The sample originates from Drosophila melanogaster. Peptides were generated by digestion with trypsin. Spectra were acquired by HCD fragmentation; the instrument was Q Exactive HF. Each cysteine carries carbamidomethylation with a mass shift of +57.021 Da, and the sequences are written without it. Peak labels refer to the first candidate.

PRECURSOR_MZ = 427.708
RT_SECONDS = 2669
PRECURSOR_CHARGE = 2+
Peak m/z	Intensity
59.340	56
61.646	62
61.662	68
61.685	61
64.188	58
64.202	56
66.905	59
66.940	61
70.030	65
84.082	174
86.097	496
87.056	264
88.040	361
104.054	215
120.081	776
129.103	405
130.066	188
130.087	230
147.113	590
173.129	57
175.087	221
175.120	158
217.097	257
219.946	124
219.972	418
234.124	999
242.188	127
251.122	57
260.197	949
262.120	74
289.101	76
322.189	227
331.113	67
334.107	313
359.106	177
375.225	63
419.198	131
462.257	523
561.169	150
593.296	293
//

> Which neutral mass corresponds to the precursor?
853.401 Da, obtained as 2 × (m/z − 1.00728).

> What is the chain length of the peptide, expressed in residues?
7 amino acid residues.

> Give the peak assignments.
234.124 is a2, 260.197 is y2, 120.081 is imm F, 147.113 is y1, 462.257 is y4, 86.097 is imm L/I, 129.103 is y1-H2O, 88.040 is imm D, 334.107 is int. MSD, 593.296 is y5, 87.056 is a1, 130.087 is y1-NH3, 104.054 is imm M, 84.082 is imm K-NH3, 419.198 is precursor-NH3++, 242.188 is y2-H2O, 262.120 is b2, 375.225 is y3

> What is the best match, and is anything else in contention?
NFMSDIK
Match probability: 99%

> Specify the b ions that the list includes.
b2.

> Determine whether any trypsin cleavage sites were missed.
Count: 0.